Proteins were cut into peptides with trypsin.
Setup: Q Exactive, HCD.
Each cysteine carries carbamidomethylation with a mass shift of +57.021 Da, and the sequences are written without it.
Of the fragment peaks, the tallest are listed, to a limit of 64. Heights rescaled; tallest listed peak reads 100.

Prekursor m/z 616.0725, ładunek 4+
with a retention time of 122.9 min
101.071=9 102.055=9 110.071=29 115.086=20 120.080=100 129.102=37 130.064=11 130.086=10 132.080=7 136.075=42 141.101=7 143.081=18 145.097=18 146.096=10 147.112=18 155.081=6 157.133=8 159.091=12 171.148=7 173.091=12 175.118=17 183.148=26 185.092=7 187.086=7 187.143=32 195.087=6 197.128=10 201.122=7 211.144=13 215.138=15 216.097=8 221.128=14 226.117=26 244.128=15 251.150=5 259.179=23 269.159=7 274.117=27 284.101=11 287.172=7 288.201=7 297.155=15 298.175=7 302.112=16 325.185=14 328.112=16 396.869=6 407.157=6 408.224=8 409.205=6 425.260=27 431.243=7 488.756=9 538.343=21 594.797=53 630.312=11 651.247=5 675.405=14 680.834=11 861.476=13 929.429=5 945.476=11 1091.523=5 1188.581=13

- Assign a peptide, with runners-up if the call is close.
  AATAPINTFTITAPDDWHIHLR
Posterior probability: 0.99
Other contenders: none found

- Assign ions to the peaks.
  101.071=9 [unknown] 102.055=9 [unknown] 110.071=29 [immonium H] 115.086=20 [a2] 120.080=100 [immonium F] 129.102=37 [unknown] 130.064=11 [unknown] 130.086=10 [unknown] 132.080=7 [unknown] 136.075=42 [unknown] 141.101=7 [unknown] 143.081=18 [b2] 145.097=18 [AT-CO internal] 146.096=10 [unknown] 147.112=18 [unknown] 155.081=6 [AT-H2O internal] 157.133=8 [unknown] 159.091=12 [immonium W] 171.148=7 [unknown] 173.091=12 [AT internal] 175.118=17 [y1] 183.148=26 [PI-CO internal] 185.092=7 [unknown] 187.086=7 [unknown] 187.143=32 [TI-CO internal] 195.087=6 [unknown] 197.128=10 [TI-H2O internal] 201.122=7 [unknown] 211.144=13 [PI internal] 215.138=15 [TI internal] 216.097=8 [NT internal] 221.128=14 [unknown] 226.117=26 [b3-H2O] 244.128=15 [b3] 251.150=5 [HI internal] 259.179=23 [unknown] 269.159=7 [unknown] 274.117=27 [DW-CO internal] 284.101=11 [unknown] 287.172=7 [unknown] 288.201=7 [y2] 297.155=15 [b4-H2O] 298.175=7 [unknown] 302.112=16 [DW internal] 325.185=14 [PIN internal] 328.112=16 [PDD internal] 396.869=6 [y9+++] 407.157=6 [unknown] 408.224=8 [unknown] 409.205=6 [unknown] 425.260=27 [y3] 431.243=7 [y6++] 488.756=9 [y7++] 538.343=21 [y4] 594.797=53 [y9++] 630.312=11 [y10++] 651.247=5 [PDDWH internal] 675.405=14 [y5] 680.834=11 [y11++] 861.476=13 [y6] 929.429=5 [unknown] 945.476=11 [unknown] 1091.523=5 [y8] 1188.581=13 [y9]

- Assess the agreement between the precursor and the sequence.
  theoretical_mz=616.0710; error=+2.4 ppm.

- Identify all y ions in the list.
  y1, y2, y3, y4, y5, y6, y7, y8, y9, y10 and y11.